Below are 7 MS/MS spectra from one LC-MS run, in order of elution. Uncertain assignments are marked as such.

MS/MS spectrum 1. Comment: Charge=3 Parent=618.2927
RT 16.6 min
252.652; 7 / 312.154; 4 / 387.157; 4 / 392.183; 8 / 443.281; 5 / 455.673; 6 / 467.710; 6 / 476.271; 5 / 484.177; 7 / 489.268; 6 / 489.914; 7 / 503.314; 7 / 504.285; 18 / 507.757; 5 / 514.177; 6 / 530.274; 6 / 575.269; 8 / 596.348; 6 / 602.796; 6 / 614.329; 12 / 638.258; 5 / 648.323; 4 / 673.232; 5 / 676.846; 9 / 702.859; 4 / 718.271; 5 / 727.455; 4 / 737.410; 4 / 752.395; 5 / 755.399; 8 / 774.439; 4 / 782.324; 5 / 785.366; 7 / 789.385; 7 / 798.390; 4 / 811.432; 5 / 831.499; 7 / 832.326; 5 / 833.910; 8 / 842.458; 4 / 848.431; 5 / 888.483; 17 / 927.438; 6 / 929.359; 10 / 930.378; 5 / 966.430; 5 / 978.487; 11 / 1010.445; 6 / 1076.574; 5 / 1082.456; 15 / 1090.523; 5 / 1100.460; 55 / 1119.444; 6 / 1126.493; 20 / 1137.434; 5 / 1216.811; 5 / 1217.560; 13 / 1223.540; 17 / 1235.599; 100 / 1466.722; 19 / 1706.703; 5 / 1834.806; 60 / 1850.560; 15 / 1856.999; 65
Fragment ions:
mz,ion
504.285,y4
252.652,y4^2
888.483,y8
1076.574,y10
1466.722,y13
798.390,y14^2
833.910,y15^2
387.157,b4
1137.434,b11
530.274,y10-NH3^2
789.385,y14-H2O^2
484.177,b5-H2O
1119.444,b11-H2O
Top candidate: EGAEDKM[+15.9949]TSGDVLSNRK, probability 0.90

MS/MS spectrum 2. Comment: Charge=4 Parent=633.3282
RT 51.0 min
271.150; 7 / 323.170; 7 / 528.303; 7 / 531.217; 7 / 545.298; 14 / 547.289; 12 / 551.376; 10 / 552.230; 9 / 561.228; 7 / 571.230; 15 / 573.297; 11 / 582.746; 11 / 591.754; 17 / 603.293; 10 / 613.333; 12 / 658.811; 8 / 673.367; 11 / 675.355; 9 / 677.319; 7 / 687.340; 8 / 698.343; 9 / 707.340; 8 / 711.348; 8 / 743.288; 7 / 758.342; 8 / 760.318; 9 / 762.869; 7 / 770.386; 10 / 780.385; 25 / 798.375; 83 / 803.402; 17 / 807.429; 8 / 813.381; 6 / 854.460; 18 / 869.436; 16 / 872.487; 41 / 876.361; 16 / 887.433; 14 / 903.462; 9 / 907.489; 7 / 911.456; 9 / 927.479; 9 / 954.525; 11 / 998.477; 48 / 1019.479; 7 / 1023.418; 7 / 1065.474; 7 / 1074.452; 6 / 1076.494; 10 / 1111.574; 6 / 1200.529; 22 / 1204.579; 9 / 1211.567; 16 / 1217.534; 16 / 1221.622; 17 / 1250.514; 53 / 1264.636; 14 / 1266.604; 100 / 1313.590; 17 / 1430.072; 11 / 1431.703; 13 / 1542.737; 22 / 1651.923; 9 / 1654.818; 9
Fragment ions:
mz,ion
545.298,y4
673.367,y5
903.462,y7
1431.703,y12
780.385,y13^2
872.487,b8
707.340,y12-H2O^2
1542.737,y13-NH3
854.460,b8-H2O
954.525,b9-NH3
Top candidate: EKVVLSESVQVEKGDTEQEIQR, probability 0.90

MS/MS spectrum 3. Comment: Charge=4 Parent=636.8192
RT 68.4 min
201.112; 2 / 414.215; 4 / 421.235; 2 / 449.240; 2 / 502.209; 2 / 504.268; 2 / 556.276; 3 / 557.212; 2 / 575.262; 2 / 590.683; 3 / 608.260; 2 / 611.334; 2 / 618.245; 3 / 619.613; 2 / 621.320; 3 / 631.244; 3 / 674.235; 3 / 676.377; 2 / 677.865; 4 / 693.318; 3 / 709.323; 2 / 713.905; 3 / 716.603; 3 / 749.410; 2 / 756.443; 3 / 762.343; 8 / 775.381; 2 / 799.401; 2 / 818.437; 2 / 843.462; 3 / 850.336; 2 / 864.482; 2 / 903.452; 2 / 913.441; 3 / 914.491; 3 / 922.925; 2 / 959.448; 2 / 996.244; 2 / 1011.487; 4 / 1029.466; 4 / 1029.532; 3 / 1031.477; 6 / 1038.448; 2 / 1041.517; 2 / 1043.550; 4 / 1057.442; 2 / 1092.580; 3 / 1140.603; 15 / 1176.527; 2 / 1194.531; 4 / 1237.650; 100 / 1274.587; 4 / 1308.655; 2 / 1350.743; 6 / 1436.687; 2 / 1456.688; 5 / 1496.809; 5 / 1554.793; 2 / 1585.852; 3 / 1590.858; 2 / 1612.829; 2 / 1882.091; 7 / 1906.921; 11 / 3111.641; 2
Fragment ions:
mz,ion
756.443,y6
843.462,y7
914.491,y8
1043.550,y9
1140.603,y10
1237.650,y11
1350.743,y12
749.410,y13^2
762.343,b7
1194.531,b11
449.240,y8-NH3^2
1029.466,b10-H2O
1176.527,b11-H2O
Top candidate: TEM[+15.9949]KQGAPTSFLPPEASQLKPDR, probability 0.90

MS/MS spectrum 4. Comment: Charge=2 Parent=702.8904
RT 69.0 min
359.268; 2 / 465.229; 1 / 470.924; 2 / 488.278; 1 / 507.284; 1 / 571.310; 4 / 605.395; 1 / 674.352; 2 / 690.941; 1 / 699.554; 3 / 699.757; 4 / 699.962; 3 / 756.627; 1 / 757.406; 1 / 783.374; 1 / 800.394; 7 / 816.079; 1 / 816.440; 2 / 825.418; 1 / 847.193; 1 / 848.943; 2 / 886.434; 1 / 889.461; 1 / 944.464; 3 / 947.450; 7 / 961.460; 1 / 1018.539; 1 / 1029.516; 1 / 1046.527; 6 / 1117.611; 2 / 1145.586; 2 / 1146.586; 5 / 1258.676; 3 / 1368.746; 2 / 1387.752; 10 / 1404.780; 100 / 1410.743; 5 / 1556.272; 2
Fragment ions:
mz,ion
359.268,y3
605.395,y5
571.310,b5
800.394,b7
947.450,b8
1046.527,b9
1145.586,b10
1258.676,b11
783.374,b7-NH3
465.229,b8-H2O^2
1029.516,b9-NH3
1404.780,precursor
Top candidate: RATLENDFVVLK, probability 0.99

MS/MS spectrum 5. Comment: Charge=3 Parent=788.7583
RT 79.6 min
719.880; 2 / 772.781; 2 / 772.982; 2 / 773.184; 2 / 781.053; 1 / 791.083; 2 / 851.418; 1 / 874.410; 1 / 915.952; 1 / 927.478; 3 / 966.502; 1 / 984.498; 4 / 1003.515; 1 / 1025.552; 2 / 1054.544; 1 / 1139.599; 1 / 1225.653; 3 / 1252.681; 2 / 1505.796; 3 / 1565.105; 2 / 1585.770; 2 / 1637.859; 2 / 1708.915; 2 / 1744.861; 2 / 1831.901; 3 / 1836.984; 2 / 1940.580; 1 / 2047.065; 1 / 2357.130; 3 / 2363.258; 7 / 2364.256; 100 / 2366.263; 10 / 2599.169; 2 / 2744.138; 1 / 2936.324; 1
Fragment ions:
mz,ion
927.478,y9
984.498,y10
1637.859,y16
1708.915,y17
1836.984,y18
1139.599,b11
1252.681,b12
966.502,y10-H2O
2047.065,b20-NH3
2364.256,precursor
Top candidate: LEGDIKAPSLDIKGPEVDVSGPK, probability 0.90

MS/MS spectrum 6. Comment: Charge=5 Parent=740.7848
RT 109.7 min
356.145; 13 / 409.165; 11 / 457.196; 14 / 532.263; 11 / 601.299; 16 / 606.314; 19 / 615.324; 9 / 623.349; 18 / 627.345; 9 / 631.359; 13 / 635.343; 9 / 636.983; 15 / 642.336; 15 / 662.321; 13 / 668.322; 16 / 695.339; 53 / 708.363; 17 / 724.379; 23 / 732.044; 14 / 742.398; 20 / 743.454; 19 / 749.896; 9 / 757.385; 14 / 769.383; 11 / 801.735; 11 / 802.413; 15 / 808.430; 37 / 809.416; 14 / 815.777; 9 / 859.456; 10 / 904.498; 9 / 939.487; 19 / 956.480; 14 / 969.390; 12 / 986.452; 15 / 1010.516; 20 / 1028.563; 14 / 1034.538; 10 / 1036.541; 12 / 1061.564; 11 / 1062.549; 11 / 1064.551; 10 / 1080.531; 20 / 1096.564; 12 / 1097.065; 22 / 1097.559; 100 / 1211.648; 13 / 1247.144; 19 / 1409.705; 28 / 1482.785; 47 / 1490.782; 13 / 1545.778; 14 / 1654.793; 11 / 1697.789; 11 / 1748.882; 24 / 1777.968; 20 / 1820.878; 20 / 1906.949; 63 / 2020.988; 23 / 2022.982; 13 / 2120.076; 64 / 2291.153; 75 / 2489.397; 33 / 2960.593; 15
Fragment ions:
mz,ion
695.339,y6
808.430,y7
1748.882,y16
1906.949,y18
1010.516,y19^2
1096.564,y21^2
2291.153,y22
742.398,b7
1097.559,b10
1409.705,b13
904.498,y8-NH3
809.416,y15-NH3^2
623.349,b6-H2O
1080.531,b10-NH3
1490.782,b14-H2O
356.145,int. PEE
668.322,int. PEEIAQ
1097.065,y21^2 iso1
Top candidate: QSKPVTTPEEIAQVATISANGDKEIGNIISDAM[+15.9949]KK, probability 0.90

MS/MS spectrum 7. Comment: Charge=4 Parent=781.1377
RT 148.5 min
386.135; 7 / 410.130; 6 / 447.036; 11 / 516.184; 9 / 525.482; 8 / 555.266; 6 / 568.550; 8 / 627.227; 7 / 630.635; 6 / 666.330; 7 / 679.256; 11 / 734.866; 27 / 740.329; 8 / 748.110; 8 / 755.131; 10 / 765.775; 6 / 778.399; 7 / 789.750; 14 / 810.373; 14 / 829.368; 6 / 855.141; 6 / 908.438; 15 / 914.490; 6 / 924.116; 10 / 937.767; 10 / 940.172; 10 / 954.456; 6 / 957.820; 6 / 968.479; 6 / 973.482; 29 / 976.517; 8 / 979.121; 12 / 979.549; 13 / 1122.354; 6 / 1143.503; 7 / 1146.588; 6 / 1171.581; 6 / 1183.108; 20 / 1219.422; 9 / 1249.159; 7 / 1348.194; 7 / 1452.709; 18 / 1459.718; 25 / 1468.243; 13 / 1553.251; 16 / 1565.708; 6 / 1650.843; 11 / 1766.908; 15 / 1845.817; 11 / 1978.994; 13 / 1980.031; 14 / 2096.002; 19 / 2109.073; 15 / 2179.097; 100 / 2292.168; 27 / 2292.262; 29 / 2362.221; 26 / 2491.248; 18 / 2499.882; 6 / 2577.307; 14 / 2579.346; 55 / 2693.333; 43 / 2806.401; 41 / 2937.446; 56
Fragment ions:
mz,ion
908.438,y8
1766.908,y15
1978.994,y17
2179.097,y19
2292.168,y20
1146.588,y20^2
2491.248,y22
2693.333,y24
1468.243,y26^2
1143.503,b11
1459.718,y26-NH3^2
1452.709,b14-NH3
968.479,b18-H2O^2
Top candidate: SVQNDSQAIAEVLNQLKDM[+15.9949]LANFRGSEK, probability 0.60; or anything else, probability 0.40

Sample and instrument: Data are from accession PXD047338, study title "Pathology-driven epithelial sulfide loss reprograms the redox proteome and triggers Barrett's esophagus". This sample is of Homo sapiens origin. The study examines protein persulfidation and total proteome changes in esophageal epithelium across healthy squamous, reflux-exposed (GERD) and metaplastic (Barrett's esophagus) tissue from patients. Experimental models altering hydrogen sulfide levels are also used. Experimental condition: material: esophageal biopsy. Proteins were cut into peptides with trypsin. Instrument = timsTOF Pro 2.